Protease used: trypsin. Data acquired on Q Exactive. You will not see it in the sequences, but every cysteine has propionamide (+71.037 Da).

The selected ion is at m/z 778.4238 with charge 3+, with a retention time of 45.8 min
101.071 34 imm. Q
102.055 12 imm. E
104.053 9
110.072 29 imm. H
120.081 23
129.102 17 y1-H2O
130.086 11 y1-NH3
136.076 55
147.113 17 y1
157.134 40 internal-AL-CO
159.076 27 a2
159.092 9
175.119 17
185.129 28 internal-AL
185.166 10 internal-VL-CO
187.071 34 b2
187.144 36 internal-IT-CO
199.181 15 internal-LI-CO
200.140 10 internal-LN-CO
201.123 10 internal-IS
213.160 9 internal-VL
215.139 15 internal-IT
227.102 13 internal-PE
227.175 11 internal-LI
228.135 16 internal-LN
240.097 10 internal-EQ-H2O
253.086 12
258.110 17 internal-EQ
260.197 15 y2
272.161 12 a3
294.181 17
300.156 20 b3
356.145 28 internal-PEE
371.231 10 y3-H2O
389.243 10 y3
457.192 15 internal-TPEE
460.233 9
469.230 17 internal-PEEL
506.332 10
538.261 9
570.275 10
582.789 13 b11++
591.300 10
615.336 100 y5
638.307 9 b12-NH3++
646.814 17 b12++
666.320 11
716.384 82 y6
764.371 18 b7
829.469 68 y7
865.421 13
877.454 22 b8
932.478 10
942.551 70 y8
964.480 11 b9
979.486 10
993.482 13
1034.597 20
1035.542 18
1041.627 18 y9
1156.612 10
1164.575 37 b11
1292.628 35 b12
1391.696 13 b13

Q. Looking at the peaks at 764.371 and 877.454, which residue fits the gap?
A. Measured gap 113.083 versus residue mass 113.084: a match to leucine or isoleucine (L/I).

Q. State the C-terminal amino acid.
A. K, lysine.

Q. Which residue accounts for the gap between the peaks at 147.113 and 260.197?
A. gap=113.084; residue=leucine or isoleucine (L/I); residue mass=113.084

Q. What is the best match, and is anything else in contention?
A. DALNNVHISAEQVLITPEELK - 0.90